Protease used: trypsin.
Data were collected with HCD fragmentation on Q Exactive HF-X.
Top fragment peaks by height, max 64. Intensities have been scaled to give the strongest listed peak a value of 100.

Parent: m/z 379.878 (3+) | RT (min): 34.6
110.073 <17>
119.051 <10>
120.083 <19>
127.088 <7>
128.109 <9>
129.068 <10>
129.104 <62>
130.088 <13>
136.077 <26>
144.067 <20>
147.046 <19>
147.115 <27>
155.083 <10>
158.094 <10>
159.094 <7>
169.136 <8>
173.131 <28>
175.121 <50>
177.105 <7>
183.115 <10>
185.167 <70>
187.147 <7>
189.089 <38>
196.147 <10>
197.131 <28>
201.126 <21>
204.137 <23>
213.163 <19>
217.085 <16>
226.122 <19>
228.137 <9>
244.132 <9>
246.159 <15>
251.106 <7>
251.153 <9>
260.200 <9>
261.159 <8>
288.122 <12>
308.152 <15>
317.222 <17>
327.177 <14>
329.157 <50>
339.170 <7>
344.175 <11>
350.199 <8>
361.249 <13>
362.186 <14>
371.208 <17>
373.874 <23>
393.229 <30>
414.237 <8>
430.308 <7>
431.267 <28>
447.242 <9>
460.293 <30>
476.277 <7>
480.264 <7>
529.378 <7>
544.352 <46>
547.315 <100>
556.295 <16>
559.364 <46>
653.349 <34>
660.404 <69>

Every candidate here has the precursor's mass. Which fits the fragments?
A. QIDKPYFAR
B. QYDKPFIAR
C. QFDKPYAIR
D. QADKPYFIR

A, namely QIDKPYFAR.

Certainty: 99%
Interpreted peaks: 175.121: y1; 246.159: y2; 393.229: y3; 556.295: y4; 653.349: y5; 327.177: y5^2; 158.094: y1-NH3; 339.170: b3-H2O; 373.874: parent-H2O^3; 120.083: Imm-F; 136.077: Imm-Y